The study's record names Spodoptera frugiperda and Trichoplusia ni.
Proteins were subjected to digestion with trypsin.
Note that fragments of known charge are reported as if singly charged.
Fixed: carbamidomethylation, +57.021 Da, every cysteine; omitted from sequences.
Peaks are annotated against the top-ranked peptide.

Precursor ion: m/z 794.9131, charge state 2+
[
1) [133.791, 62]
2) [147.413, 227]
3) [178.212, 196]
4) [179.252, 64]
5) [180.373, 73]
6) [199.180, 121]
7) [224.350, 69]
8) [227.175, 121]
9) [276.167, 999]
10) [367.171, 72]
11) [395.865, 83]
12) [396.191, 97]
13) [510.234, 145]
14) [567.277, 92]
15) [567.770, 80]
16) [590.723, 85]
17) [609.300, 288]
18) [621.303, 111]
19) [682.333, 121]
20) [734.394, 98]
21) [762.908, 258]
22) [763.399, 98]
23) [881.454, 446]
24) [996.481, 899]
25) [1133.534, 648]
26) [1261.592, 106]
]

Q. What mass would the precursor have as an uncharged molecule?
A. Take the m/z, subtract 1.00728, multiply what remains by 2, and you get 1587.812 Da.

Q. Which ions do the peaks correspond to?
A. 276.167: y2 +TR, 621.303: y5 +MVD, 881.454: y7 +FI, 996.481: y8 +D, 1133.534: y9 +H, 567.277: y9^2, 1261.592: y10 +Q, 227.175: b2 +LL, 199.180: a2, 367.171: int. TQH

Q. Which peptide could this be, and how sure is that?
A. LLTQHDFIMVDTR, probability 0.99